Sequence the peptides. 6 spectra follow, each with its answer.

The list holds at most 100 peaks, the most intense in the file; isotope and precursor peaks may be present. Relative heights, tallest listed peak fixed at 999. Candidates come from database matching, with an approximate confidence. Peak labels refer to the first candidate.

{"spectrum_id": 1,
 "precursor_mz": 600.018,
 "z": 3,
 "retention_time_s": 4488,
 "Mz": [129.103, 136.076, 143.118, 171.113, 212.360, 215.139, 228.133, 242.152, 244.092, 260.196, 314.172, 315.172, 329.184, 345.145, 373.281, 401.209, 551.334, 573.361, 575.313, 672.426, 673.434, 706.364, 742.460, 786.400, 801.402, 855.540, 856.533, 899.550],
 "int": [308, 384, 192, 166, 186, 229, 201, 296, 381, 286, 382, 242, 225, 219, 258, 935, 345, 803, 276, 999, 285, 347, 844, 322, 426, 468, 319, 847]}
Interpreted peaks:
260.196	y2 +LK
373.281	y3 +I
573.361	y5 +AE
672.426	y6 +V
899.550	y8 +NL
242.152	b2 +QL
786.400	b8
129.103	y1-H2O
314.172	AEI internal
329.184	TLN internal
673.434	y6 M+1
Best match: QLVSGAETLNLVAEILK
ID confidence: 0.90
Monoisotopic mass: 1797.0248 Da; Organism: Homo sapiens; Order not shown by the fragments: Q1-L2, V3-T8, N10-L11, A13-E14, L16-K17

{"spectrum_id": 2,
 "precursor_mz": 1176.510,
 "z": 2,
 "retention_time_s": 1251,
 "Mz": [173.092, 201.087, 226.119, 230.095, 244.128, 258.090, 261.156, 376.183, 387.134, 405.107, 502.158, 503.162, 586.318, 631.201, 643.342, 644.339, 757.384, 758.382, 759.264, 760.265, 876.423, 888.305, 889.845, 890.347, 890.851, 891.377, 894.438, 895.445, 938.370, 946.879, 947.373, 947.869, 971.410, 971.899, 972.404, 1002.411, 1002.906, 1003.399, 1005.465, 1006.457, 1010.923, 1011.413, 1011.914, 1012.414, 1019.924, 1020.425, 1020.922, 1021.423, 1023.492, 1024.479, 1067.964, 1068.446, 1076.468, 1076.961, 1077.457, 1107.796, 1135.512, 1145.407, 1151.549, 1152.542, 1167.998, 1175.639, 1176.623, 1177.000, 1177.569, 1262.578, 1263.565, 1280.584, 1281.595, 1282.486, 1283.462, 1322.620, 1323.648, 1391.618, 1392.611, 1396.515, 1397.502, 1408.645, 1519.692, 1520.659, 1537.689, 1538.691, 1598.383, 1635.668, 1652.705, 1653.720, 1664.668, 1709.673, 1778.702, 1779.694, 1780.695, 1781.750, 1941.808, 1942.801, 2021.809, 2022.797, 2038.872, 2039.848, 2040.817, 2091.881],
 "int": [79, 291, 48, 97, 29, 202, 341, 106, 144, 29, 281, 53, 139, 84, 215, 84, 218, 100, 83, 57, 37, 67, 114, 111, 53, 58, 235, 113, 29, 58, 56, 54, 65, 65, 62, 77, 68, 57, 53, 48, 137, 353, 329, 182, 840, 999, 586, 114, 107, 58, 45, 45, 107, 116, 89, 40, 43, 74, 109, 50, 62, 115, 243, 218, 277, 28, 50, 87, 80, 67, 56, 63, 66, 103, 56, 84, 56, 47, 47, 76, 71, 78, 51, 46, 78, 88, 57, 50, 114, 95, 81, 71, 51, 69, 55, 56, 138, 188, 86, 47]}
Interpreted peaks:
261.156	y2 +NK
376.183	y3 +D
586.318	y5 +PL
643.342	y6 +G
757.384	y7 +N
894.438	y8 +H
1023.492	y9 +E
1151.549	y10 +Q
1280.584	y11 +E
1408.645	y12 +Q
1537.689	y13 +E
1652.705	y14 +D
1781.750	y15 +E
891.377	y15++
1941.808	y16 +C[+57.0215]
971.410	y16++
2038.872	y17 +P
1019.924	y17++
1076.468	y18++ +I
201.087	b2 +AE
1709.673	b14
2091.881	b18
244.128	y2-NH3
876.423	y8-H2O
1005.465	y9-H2O
1262.578	y11-H2O
1263.565	y11-NH3
1391.618	y12-NH3
1519.692	y13-H2O
1520.659	y13-NH3
1635.668	y14-NH3
2021.809	y17-NH3
1010.923	y17-H2O++
1011.413	y17-NH3++
1067.964	y18-NH3++
173.092	a2
1167.998	parent-NH3++
230.095	PC[+57.0215]-CO internal
258.090	PC[+57.0215] internal
387.134	PC[+57.0215]E internal
405.107	C[+57.0215]ED internal
502.158	PC[+57.0215]ED internal
631.201	PC[+57.0215]EDE internal
759.264	PC[+57.0215]EDEQ internal
503.162	PC[+57.0215]ED internal M+1
758.382	y7 M+1
760.265	PC[+57.0215]EDEQ internal M+1
895.445	y8 M+1
1011.914	y17-NH3++ M+1
1012.414	y17-NH3++ M+2
1020.425	y17++ M+1
1020.922	y17++ M+2
1021.423	y17++ M+3
1076.961	y18++ M+1
1077.457	y18++ M+2
1281.595	y11 M+1
1392.611	y12-NH3 M+1
1538.691	y13 M+1
1653.720	y14 M+1
1942.801	y16 M+1
2022.797	y17-NH3 M+1
Best match: AEIPC[+57.0215]EDEQEQEHNGPLDNK
ID confidence: 0.99
Monoisotopic mass: 2350.9972 Da; Organism: Homo sapiens; Order not shown by the fragments: A1-E2, P16-L17, N19-K20

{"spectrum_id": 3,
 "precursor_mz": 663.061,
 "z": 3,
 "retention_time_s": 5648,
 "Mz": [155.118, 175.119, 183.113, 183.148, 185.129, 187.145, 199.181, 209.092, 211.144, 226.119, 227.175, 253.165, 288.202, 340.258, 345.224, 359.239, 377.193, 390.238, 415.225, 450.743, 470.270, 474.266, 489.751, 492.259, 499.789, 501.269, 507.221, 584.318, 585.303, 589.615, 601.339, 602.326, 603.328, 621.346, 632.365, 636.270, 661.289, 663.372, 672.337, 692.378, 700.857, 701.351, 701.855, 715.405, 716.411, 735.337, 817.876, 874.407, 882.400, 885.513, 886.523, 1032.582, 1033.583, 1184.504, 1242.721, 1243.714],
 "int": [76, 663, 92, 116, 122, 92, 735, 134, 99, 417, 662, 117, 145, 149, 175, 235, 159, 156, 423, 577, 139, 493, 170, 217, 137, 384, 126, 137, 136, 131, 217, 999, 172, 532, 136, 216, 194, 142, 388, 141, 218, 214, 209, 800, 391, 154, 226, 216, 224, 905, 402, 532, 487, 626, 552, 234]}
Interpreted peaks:
175.119	y1 +R
345.224	y3 +VA
474.266	y4 +E
602.326	y5 +Q
715.405	y6 +L
885.513	y8 +GL
1032.582	y9 +F
1242.721	y11 +PL
227.175	b2 +LI
340.258	b3 +L
584.318	y5-H2O
585.303	y5-NH3
199.181	a2
183.148	PL-CO internal
211.144	PL internal
390.238	LLY internal
603.328	y5 M+1
716.411	y6 M+1
886.523	y8 M+1
1033.583	y9 M+1
1243.714	y11 M+1
Best match: LILLYEPLFGLLQEVAR
ID confidence: 0.99
Monoisotopic mass: 1986.1554 Da; Organism: Homo sapiens; Order not shown by the fragments: L4-E6, P7-L8, G10-L11, V15-A16

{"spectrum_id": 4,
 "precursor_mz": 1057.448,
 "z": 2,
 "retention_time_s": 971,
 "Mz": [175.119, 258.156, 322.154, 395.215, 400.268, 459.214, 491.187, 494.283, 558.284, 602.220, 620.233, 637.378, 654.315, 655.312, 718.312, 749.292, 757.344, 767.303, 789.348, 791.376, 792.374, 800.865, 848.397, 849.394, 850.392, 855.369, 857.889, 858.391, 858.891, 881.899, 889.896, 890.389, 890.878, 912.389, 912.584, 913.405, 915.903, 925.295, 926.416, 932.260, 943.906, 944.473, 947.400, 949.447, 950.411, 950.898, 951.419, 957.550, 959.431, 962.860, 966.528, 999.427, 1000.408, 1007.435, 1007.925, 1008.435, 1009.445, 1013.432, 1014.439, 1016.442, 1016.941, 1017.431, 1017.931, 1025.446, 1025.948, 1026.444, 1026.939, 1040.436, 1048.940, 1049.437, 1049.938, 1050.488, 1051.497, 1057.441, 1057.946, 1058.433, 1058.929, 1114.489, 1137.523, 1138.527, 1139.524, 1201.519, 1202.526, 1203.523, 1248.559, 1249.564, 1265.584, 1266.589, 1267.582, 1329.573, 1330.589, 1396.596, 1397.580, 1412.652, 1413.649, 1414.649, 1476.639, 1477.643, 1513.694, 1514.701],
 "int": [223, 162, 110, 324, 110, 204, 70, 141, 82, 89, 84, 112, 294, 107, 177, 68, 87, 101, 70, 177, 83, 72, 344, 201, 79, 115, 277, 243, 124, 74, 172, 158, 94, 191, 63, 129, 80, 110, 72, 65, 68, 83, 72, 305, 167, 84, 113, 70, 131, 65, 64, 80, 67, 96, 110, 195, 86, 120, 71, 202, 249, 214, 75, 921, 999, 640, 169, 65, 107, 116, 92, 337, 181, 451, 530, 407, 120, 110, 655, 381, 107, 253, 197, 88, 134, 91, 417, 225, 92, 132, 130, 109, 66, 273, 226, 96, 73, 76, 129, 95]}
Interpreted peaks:
175.119	y1 +R
322.154	y2 +M[+15.9949]
459.214	y3 +H
558.284	y4 +V
718.312	y5 +C[+57.0215]
855.369	y6 +H
912.389	y7 +G
1013.432	y8 +T
1114.489	y9 +T
1201.519	y10 +S
1329.573	y11 +Q
1476.639	y12 +F
789.348	y13++ +T
889.896	y16++ +GGS
947.400	y17++ +D
1000.408	b10
1396.596	b14
258.156	y2-CH4SO
395.215	y3-CH4SO
494.283	y4-CH4SO
654.315	y5-CH4SO
791.376	y6-CH4SO
848.397	y7-CH4SO
949.447	y8-CH4SO
1050.488	y9-CH4SO
1137.523	y10-CH4SO
1265.584	y11-CH4SO
1412.652	y12-CH4SO
1513.694	y13-CH4SO
857.889	y16-CH4SO++
620.233	b7-H2O
767.303	b8-H2O
1025.446	parent-CH4SO++
1048.940	parent-NH3++
1057.441	parent++
655.312	y5-CH4SO M+1
792.374	y6-CH4SO M+1
849.394	y7-CH4SO M+1
850.392	y7-CH4SO M+2
858.391	y16-CH4SO++ M+1
858.891	y16-CH4SO++ M+2
1014.439	y8 M+1
1025.948	parent-CH4SO++ M+1
1026.444	parent-CH4SO++ M+2
1026.939	parent-CH4SO++ M+3
1049.437	parent-NH3++ M+1
1049.938	parent-NH3++ M+2
1051.497	y9-CH4SO M+1
1057.946	parent++ M+1
1138.527	y10-CH4SO M+1
1139.524	y10-CH4SO M+2
1202.526	y10 M+1
1203.523	y10 M+2
1266.589	y11-CH4SO M+1
1267.582	y11-CH4SO M+2
1413.649	y12-CH4SO M+1
1414.649	y12-CH4SO M+2
1477.643	y12 M+1
1514.701	y13-CH4SO M+1
Best match: YGDGGSTFQSTTGHC[+57.0215]VHM[+15.9949]R
ID confidence: 0.99
Monoisotopic mass: 2112.8742 Da; Organism: Homo sapiens; Order not shown by the fragments: Y1-G2, G4-S6

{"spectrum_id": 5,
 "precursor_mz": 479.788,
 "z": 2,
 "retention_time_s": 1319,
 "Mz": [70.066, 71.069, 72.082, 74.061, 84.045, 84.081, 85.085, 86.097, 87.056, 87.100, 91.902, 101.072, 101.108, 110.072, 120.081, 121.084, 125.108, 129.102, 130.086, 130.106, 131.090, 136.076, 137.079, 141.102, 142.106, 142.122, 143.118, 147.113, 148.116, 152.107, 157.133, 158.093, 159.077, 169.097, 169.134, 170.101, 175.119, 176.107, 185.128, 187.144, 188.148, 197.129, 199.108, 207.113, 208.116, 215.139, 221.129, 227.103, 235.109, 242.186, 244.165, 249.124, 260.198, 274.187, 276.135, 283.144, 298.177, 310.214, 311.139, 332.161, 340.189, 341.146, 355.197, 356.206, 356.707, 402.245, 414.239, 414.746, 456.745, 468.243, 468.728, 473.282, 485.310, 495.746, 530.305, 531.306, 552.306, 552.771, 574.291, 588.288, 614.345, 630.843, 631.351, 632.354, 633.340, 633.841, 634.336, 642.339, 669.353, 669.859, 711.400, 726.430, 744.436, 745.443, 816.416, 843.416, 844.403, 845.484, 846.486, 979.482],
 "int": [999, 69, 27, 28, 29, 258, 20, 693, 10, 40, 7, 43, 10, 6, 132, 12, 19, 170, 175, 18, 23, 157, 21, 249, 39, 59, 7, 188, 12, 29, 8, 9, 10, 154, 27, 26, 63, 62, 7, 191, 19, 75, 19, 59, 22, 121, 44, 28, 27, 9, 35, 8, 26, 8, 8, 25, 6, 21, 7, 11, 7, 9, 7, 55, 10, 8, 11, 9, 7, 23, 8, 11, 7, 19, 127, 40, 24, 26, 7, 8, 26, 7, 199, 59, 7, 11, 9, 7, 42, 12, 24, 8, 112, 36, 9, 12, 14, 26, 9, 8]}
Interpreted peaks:
175.119	y1 +R
274.187	y2 +V
402.245	y3 +Q
473.282	y4 +A
530.305	y5 +G
631.351	y6 +T
744.436	y7 +L
845.484	y8 +T
215.139	b2 +LT
158.093	y1-NH3
726.430	y7-H2O
414.239	y8-H2O++
197.129	b2-H2O
310.214	b3-H2O
187.144	a2
72.082	imm(V)
74.061	imm(T)
84.045	imm(Q-NH3)
86.097	imm(L/I)
101.072	imm(Q)
87.100	imm(L/I) M+1
188.148	a2 M+1
531.306	y5 M+1
632.354	y6 M+1
745.443	y7 M+1
846.486	y8 M+1
Best match: LTLTGAQVR
ID confidence: 0.99
Monoisotopic mass: 957.5607 Da; Organism: Homo sapiens; Order not shown by the fragments: none

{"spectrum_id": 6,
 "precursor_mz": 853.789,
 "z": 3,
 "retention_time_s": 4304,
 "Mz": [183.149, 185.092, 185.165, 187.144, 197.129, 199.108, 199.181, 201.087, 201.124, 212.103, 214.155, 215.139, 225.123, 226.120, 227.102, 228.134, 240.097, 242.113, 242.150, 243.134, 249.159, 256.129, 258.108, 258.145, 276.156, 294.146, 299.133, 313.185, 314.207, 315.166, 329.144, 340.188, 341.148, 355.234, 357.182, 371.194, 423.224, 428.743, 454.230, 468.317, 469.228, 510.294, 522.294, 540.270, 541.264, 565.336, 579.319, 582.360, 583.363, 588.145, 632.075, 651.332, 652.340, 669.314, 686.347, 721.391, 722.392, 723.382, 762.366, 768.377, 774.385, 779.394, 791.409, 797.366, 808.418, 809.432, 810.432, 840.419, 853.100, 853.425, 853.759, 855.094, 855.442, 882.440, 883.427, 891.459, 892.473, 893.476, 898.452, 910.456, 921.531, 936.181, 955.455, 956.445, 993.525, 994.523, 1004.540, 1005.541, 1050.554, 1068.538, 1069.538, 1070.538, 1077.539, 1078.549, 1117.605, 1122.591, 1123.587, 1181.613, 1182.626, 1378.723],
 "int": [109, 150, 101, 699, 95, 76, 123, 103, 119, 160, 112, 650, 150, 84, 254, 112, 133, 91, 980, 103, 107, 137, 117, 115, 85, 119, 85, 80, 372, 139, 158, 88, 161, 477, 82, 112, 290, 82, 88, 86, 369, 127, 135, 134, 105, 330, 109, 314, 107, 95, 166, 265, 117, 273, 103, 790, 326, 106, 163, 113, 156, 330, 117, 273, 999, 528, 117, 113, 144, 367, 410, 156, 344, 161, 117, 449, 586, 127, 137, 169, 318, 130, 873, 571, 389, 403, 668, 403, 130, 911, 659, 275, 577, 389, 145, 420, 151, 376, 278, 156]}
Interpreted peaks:
510.294	y4
721.391	y6 +PN
808.418	y7 +S
955.455	y8 +M[+15.9949]
1068.538	y9 +L
1181.613	y10 +I
242.150	b2 +LQ
355.234	b3 +L
468.317	b4 +L
582.360	b5 +N
921.531	b8 +PEI
1378.723	b12
891.459	y8-CH4SO
469.228	y8-H2O++
1004.540	y9-CH4SO
225.123	b2-NH3
565.336	b5-NH3
214.155	a2
299.133	SPN internal
329.144	AEQ internal
340.188	PEI internal
341.148	NPE internal
371.194	EQI internal
454.230	LNPE internal
540.270	PEIEA internal
583.363	b5 M+1
722.392	y6 M+1
1005.541	y9-CH4SO M+1
1069.538	y9 M+1
1070.538	y9 M+2
1182.626	y10 M+1
Best match: LQLLNPEIEAEQILM[+15.9949]SPNSYIK
ID confidence: 0.99
Monoisotopic mass: 2558.3302 Da; Organism: Homo sapiens; Order not shown by the fragments: L1-Q2, P6-I8, E9-Q12, P17-N18, S19-K22

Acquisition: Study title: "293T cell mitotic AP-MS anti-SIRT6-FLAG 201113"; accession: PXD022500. The sample material stems from Homo sapiens. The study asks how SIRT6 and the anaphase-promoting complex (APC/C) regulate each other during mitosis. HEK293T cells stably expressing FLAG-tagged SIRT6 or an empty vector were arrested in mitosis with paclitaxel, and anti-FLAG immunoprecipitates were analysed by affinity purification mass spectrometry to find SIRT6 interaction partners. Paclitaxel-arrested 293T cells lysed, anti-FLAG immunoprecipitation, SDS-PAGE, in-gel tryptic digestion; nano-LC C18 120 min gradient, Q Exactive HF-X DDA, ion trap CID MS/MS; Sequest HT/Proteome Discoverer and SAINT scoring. Experimental condition: strain: HEK293T; material: cells; treatment: paclitaxel (mitotic arrest); time: mitosis; medium: DMEM with 10% fetal bovine serum; extract: anti-FLAG immunoprecipitation, in-gel digest. Proteins were digested with trypsin. Which fragmentation method? HCD.